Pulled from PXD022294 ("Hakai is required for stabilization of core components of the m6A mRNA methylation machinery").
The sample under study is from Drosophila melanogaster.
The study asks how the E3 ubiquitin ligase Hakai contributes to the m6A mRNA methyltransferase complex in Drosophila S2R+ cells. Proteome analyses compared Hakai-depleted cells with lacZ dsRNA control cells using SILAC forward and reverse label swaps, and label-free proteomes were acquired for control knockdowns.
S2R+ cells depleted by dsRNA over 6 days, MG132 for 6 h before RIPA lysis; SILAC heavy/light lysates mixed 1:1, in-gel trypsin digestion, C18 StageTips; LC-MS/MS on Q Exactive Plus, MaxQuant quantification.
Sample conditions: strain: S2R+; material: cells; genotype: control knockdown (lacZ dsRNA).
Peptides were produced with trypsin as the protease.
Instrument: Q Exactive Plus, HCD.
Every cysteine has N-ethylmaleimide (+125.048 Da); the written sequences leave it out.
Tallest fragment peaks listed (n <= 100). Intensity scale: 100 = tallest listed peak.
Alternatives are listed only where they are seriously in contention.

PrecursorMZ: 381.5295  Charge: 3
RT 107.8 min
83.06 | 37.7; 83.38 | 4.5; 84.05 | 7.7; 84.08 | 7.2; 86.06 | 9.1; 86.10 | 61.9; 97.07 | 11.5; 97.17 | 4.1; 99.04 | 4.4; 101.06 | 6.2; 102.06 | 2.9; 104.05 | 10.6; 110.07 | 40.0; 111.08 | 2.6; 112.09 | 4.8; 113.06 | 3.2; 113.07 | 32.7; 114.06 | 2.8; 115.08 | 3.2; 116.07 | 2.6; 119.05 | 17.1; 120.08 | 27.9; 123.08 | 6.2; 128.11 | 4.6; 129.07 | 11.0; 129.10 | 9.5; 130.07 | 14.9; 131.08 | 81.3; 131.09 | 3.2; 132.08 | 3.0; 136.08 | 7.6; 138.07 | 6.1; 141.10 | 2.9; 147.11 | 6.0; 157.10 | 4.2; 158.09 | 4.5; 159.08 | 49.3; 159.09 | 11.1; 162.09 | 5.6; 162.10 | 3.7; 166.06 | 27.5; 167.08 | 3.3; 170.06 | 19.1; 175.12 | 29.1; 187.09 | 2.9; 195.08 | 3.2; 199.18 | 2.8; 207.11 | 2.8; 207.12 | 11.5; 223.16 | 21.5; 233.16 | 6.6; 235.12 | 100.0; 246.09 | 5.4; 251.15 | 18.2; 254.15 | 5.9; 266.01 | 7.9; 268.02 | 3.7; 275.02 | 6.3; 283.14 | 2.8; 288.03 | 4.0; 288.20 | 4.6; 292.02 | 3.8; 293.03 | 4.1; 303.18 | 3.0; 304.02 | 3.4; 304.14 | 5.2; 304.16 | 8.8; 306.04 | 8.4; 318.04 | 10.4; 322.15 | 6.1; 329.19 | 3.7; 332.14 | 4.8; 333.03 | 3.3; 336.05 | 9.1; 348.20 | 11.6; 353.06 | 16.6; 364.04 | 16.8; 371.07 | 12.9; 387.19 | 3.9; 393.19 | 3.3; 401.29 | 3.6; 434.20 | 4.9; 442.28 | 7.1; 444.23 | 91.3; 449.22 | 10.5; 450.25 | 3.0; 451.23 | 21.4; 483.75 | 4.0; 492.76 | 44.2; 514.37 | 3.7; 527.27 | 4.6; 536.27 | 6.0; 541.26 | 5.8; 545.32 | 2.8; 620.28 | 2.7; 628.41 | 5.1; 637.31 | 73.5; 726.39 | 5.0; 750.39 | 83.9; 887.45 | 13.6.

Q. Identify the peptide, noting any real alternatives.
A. ASPHIWFER
Match confidence: almost certain
Also possible: none close

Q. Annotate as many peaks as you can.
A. 84.05 imm(E-H2O) | 86.10 imm(L/I) | 102.06 imm(E) | 110.07 imm(H) | 112.09 imm(R-NH3) | 120.08 imm(F) | 131.08 a2 | 158.09 y1-NH3 | 159.08 b2 | 159.09 imm(W) | 175.12 y1 | 207.12 internal PH-CO | 223.16 internal HI-CO | 235.12 internal PH | 251.15 internal HI | 304.14 internal SPH-H2O | 304.16 y2 | 322.15 internal SPH | 348.20 internal PHI | 393.19 b4 | 434.20 y3-NH3 | 444.23 y6^2 | 451.23 y3 | 483.75 y7-H2O^2 | 492.76 y7^2 | 527.27 y8-H2O^2 | 536.27 y8^2 | 620.28 y4-NH3 | 637.31 y4 | 750.39 y5 | 887.45 y6